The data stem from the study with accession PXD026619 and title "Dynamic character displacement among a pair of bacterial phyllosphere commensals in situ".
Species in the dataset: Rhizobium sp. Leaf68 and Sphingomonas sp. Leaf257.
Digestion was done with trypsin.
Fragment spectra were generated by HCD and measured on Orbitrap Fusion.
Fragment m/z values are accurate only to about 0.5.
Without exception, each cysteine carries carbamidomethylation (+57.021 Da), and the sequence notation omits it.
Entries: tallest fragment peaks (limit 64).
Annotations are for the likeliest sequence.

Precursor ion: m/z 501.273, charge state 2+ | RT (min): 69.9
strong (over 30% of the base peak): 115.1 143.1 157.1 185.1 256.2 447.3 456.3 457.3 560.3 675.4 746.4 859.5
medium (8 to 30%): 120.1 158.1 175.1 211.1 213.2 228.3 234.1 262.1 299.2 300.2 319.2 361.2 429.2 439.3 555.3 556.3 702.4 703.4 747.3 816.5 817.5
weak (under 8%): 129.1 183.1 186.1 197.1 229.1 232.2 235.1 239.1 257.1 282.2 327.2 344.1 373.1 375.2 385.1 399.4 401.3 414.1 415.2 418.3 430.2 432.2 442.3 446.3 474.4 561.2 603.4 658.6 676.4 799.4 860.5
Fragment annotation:
ion	m/z
y1 +R	175.1
y2 +G	232.2
y3 +S	319.2
y4 +Q	447.3
y5 +I	560.3
y6 +D	675.4
y7 +A	746.4
y8 +L	859.5
b1 +(+43.01)-V	143.1
b2 +L	256.2
b3 +A	327.2
b4 +D	442.3
b5 +I	555.3
y1-H2O	157.1
y4-H2O	429.2
a1	115.1
a2	228.3
a3	299.2
y5 M+1	561.2
y6 M+1	676.4
y7 M+1	747.3
y8 M+1	860.5
Peptide: (+43.01)-VLADIQSGR
ID confidence: 85%
Other possibilities: other - 15%
Mods: carbamylation on the N-terminus
Formula: C41H72N14O15
Intensity explained: 54%
Bond coverage: 8 of 8
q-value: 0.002
Measured neutral mass: 1000.531 Da
Stretches of unproven order: none